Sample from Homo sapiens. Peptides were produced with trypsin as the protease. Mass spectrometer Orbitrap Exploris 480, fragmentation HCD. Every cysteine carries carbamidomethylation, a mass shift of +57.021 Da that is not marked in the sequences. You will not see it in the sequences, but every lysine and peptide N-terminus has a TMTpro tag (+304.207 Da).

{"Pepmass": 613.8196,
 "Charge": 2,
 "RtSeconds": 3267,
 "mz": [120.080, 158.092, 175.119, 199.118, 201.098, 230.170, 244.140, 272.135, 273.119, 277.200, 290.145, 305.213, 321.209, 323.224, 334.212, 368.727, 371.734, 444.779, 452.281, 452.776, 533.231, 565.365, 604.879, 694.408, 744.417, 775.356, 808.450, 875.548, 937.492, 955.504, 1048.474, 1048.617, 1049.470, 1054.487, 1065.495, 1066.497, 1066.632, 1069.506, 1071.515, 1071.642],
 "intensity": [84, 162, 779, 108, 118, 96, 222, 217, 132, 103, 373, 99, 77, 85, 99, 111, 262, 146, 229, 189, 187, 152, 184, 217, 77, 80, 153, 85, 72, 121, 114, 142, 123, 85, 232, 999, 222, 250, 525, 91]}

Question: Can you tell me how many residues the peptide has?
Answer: It contains 7 residues.

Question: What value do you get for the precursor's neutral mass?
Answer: Subtract 1.00728 from the m/z and multiply the result by 2: 1225.625 Da.

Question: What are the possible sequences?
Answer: FLENEDR (confidence 99%)

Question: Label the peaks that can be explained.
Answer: 120.08 (imm. F), 158.09 (y1-NH3), 175.12 (y1), 272.14 (y2-H2O), 273.12 (y2-NH3), 290.15 (y2), 305.21 (tag ion), 452.28 (b1), 533.23 (y4), 565.37 (b2), 694.41 (b3), 775.36 (y6), 808.45 (b4), 937.49 (b5)

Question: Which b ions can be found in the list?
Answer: b1, b2, b3, b4 and b5.